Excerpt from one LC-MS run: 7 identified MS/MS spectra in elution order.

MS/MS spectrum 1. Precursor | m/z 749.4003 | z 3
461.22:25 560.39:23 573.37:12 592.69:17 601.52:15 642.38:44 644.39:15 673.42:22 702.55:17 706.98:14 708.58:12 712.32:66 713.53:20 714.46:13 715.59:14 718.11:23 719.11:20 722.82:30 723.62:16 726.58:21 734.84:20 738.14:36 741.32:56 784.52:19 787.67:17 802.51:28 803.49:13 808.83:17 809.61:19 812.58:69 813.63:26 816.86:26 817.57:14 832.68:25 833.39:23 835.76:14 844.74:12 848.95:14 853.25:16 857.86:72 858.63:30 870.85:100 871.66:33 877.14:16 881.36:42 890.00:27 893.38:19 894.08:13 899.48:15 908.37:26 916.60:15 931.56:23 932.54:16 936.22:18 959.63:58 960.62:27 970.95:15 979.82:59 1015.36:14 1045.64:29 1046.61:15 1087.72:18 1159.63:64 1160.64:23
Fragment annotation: {"y5": 461.22, "y6": 560.39, "b11++": 601.52, "b6": 642.38, "y12++": 644.39, "y7": 673.42, "y13++": 718.11, "y8-H2O or a8": 784.52, "b14++": 787.67, "y8": 802.51, "y8 iso1": 803.49, "b8": 812.58, "b8 iso1": 813.63, "y9": 931.56, "y9 iso1": 932.54, "b9": 959.63, "b9 iso1": 960.62, "b18++": 979.82, "b19++": 1015.36, "y10 or y20++": 1045.64, "b10": 1087.72, "y11": 1159.63, "y11 iso1": 1160.64}
Peptide matches:
  RTTPSVVAFKNNEEIVGDAAK | 0.99
PTMs: none; Molecular formula: C97H160N28O33; Precursor error: +3.9 ppm; Intensity explained: 40%; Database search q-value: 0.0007; Precursor neutral mass: 2245.179 Da

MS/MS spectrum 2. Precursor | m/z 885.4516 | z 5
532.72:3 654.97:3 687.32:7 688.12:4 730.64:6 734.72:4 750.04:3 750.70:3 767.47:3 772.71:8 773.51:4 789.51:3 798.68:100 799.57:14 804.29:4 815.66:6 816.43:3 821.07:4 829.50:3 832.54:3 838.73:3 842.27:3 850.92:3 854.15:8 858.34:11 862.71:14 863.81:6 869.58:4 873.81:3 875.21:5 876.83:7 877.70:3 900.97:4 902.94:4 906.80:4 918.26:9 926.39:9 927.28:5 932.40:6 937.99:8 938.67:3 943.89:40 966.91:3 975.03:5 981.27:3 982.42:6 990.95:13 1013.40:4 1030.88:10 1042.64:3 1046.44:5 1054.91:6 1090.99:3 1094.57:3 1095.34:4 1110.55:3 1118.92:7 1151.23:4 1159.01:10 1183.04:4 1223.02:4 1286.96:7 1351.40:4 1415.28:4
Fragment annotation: {"b20+++": 772.71, "y16++": 798.68, "b22+++": 858.34, "y17++": 862.71, "y18++": 926.39, "b24+++": 943.89, "y19++": 990.95, "b18++": 1030.88, "b20++": 1159.01}
Peptide matches:
  NIDKYLNNKGNVSSQQQQQQQQQQPGGGNQGSGLIQRLNK | 0.90
PTMs: none; Molecular formula: C182H300N64O65; Precursor error: +1.8 ppm; Intensity explained: 46%; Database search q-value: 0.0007; Precursor neutral mass: 4422.222 Da

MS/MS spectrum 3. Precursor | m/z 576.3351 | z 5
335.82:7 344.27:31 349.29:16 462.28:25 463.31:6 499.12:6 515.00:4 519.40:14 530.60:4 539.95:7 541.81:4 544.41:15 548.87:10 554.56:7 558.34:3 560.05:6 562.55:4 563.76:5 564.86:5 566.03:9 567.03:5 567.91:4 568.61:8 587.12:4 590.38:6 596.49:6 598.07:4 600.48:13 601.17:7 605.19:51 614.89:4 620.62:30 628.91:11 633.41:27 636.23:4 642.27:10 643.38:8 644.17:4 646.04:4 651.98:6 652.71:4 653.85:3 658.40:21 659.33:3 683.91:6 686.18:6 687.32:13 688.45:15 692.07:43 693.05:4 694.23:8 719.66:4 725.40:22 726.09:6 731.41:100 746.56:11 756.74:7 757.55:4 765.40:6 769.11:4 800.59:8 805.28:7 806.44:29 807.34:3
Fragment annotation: {"y6++": 344.27, "y3": 349.29, "y4": 462.28, "y4 iso1": 463.31, "y5": 590.38, "y16+++": 620.62, "b6": 642.27, "y17+++": 658.40, "y6": 687.32, "y18+++": 692.07, "b19+++": 731.41, "y7": 800.59, "b21+++": 806.44}
Peptide matches:
  KLNNDGYTLIHDKLKKPVIPQISSR | 0.99
PTMs: none; Molecular formula: C129H217N37O37; Precursor error: +5.4 ppm; Intensity explained: 46%; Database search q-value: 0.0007; Precursor neutral mass: 2876.639 Da

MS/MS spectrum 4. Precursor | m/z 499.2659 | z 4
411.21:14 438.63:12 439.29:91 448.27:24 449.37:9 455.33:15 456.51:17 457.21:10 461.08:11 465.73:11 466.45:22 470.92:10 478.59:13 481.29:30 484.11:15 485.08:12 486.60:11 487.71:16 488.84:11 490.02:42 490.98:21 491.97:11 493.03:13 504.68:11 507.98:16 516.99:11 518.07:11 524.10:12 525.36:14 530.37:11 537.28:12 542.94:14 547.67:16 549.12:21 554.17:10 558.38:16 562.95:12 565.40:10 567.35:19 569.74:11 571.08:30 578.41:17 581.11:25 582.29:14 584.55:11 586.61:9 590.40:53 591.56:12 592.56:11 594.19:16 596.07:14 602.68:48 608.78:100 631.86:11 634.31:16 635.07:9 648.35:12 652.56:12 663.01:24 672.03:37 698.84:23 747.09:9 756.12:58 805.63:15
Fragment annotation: {"y4": 448.27, "y4 iso1": 449.37, "y9++": 516.99, "y10++": 590.40, "y16+++": 608.78, "y11++": 672.03, "y13++": 756.12, "y14++": 805.63}
Peptide matches:
  AVITVPAYFDNAQREATK | 0.99
PTMs: none; Molecular formula: C89H140N24O28; Precursor error: +3.8 ppm; Intensity explained: 24%; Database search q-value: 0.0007; Precursor neutral mass: 1993.034 Da

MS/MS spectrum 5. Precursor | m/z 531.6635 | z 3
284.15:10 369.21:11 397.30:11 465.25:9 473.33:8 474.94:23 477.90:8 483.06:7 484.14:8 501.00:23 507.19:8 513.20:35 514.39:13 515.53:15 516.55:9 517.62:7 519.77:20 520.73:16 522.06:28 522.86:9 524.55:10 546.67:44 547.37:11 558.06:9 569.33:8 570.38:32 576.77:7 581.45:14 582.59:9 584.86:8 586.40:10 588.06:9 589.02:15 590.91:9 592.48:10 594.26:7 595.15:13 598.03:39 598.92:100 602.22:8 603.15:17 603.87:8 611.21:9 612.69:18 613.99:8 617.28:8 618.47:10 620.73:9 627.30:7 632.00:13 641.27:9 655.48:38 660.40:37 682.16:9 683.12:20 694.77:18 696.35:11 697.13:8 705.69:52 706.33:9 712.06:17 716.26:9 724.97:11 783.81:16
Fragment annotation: {"b3": 284.15, "b4": 397.30, "y12++": 570.38, "y13++": 598.92, "b14++": 632.00, "y14++": 655.48, "y15++": 712.06}
Peptide matches:
  GILLGGPPGTGKTLLAK | 0.90
PTMs: none; Molecular formula: C73H129N19O20; Precursor error: +1.6 ppm; Intensity explained: 22%; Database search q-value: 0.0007; Precursor neutral mass: 1591.969 Da

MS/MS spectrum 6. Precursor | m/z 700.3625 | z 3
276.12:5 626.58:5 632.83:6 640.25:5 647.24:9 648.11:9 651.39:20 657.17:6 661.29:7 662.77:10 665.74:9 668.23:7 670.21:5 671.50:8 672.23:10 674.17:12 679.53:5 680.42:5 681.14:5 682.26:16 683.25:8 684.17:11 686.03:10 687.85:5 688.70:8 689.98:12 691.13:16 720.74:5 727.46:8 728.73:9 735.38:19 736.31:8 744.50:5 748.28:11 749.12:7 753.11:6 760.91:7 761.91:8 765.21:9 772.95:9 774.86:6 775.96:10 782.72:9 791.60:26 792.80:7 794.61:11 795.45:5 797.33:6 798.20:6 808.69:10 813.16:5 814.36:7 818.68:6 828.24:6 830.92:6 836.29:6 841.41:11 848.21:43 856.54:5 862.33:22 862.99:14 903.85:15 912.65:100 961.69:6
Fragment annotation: {"b2": 276.12, "y5": 648.11, "y16+++": 651.39, "y11++": 662.77, "y12++": 727.46, "y6": 735.38, "y6 iso1": 736.31, "y13++": 791.60, "b7-H2O": 828.24, "y7 or b14++": 848.21, "y15++": 912.65}
Peptide matches:
  FKEIQEAYEILSDETKR | 0.99
PTMs: none; Molecular formula: C93H147N23O32; Precursor error: +3.5 ppm; Intensity explained: 37%; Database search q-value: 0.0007; Precursor neutral mass: 2098.066 Da

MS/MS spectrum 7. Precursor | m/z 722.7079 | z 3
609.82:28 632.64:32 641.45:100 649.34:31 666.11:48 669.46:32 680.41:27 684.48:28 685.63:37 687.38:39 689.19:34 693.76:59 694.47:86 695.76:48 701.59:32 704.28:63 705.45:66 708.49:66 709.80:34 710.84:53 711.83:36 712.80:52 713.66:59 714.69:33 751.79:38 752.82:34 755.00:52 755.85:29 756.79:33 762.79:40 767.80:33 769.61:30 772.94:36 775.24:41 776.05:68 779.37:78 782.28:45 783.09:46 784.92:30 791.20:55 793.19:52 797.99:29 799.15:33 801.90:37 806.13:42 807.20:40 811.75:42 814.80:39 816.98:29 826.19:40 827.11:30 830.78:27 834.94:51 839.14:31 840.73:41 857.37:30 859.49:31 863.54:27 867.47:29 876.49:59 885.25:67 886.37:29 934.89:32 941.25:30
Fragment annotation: {"y12++": 641.45, "b15++": 694.47, "y6": 708.49, "y15++": 762.79, "y7": 779.37, "y17++": 834.94, "a10": 857.37, "b10-H2O": 867.47, "y18++ or b10": 885.25}
Peptide matches:
  IGILTSGGDAPGM(+15.99)NSAISFLTK | 0.90
PTMs: oxidation on M13; Molecular formula: C94H156N24O32S; Precursor error: -0.9 ppm; Intensity explained: 20%; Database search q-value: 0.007; Precursor neutral mass: 2165.102 Da

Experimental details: Species listed for the study: Mesomycoplasma hyopneumoniae J and Mesomycoplasma hyopneumoniae 7448. The study compares proteome responses to heat and oxidative stress between a pathogenic (7448) and a non-pathogenic (J) strain of Mycoplasma hyopneumoniae. Cultures of each strain were grown under control or stress conditions, with biological replicates each analysed twice by LC-MS/MS. Sample details: strain: 7448; treatment: control (no stress). Proteolysis: trypsin. Instrument and fragmentation method: LTQ Orbitrap Elite, CID. MS2 resolution: low (0.5 m/z tolerance).